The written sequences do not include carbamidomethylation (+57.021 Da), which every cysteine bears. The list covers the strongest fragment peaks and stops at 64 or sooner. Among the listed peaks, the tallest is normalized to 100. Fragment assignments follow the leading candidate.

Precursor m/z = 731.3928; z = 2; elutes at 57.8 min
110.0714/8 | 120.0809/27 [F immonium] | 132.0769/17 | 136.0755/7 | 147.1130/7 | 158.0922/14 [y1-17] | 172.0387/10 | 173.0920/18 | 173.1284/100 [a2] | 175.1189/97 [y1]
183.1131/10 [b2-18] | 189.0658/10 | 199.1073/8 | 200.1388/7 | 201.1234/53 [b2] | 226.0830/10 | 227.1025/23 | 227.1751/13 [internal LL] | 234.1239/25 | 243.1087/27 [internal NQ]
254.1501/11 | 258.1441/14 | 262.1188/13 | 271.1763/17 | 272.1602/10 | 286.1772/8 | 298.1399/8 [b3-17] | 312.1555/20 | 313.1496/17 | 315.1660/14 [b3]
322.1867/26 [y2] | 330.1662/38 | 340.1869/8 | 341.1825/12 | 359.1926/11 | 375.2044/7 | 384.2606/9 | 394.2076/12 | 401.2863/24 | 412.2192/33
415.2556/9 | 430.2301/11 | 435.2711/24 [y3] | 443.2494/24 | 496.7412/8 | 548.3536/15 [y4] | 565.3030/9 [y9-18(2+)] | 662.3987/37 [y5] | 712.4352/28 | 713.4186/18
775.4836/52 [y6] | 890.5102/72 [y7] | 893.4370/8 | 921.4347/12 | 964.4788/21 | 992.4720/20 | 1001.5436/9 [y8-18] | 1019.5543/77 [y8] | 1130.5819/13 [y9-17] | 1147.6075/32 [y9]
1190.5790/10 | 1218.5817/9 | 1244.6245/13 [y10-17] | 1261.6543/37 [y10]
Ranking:
1) SLNQEDLNLLFR: 0.99
Chemical formula: C64H104N18O21 | Precursor error: +6.0 ppm | Share of listed intensity explained: 57% | From protein: Intermembrane lipid transfer protein VPS13C (VPS13C, Q709C8) | Species: Homo sapiens | Measured neutral mass: 1460.771 Da | Stretches of unproven order: S1-L2

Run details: The sample was sourced from Homo sapiens. Experimental condition: clinical group: histologically normal; time: adult; material: lung; extract: basic reversed-phase peptide fractionation; method: basic reversed-phase fractionation, LTQ Orbitrap Velos; fraction: 15. Fragmentation type: HCD.